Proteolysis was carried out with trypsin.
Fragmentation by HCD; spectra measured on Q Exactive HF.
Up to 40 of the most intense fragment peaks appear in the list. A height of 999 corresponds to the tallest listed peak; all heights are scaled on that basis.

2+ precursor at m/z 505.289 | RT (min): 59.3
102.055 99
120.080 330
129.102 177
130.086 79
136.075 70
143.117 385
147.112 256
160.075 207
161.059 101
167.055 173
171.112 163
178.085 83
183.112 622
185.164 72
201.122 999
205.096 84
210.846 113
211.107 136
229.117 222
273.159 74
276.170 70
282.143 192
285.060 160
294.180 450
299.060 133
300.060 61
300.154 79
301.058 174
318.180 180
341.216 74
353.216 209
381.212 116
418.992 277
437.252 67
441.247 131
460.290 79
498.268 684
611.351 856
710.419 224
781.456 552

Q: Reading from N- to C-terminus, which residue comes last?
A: That is lysine (K).

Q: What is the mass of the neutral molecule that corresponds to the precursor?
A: The expression (m/z − 1.00728) × 2 evaluates to 1008.563 Da.

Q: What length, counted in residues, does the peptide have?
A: The peptide is 9 residues long.

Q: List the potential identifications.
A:
1. EVAVIGFFK [99%]

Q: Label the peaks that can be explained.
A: y1 +K = 147.112, y2 +F = 294.180, y3 +F = 441.247, y4 +G = 498.268, y5 +I = 611.351, y6 +V = 710.419, y7 +A = 781.456, b2 +EV = 229.117, b3 +A = 300.154, y1-H2O = 129.102, y1-NH3 = 130.086, y2-H2O = 276.170, b2-H2O = 211.107, b3-H2O = 282.143, b4-H2O = 381.212, a1 = 102.055, a2 = 201.122, VA-CO internal = 143.117, VA internal = 171.112, GF internal = 205.096, IGF internal = 318.180, AVIG internal = 341.216, imm(F) = 120.080